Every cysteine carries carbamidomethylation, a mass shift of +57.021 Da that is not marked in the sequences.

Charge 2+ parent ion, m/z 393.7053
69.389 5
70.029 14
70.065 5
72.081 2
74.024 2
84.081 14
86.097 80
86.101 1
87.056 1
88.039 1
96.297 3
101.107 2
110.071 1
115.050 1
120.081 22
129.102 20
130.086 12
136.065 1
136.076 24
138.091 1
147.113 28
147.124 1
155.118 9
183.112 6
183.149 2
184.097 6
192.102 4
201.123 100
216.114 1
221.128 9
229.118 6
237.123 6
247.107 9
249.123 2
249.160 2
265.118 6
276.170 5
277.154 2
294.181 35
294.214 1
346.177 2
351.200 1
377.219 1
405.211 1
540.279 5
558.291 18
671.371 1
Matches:
1. DLGQEPK (likely, 80%)
Precursor neutral mass: 785.396 Da
Peak annotations:
69.389 5 none
70.029 14 none
70.065 5 immonium P
72.081 2 none
74.024 2 none
84.081 14 immonium K-NH3
86.097 80 immonium L/I
86.101 1 none
87.056 1 none
88.039 1 a1
96.297 3 none
101.107 2 immonium K
110.071 1 none
115.050 1 none
120.081 22 none
129.102 20 y1-H2O
130.086 12 y1-NH3
136.065 1 none
136.076 24 none
138.091 1 none
147.113 28 y1
147.124 1 none
155.118 9 none
183.112 6 none
183.149 2 none
184.097 6 none
192.102 4 none
201.123 100 a2
216.114 1 none
221.128 9 none
229.118 6 b2
237.123 6 none
247.107 9 none
249.123 2 none
249.160 2 none
265.118 6 none
276.170 5 none
277.154 2 none
294.181 35 none
294.214 1 none
346.177 2 none
351.200 1 none
377.219 1 none
405.211 1 none
540.279 5 y5-H2O
558.291 18 y5
671.371 1 y6

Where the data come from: Organism(s): Escherichia coli. Digestion protease: trypsin. Instrument and fragmentation method: Q Exactive, HCD.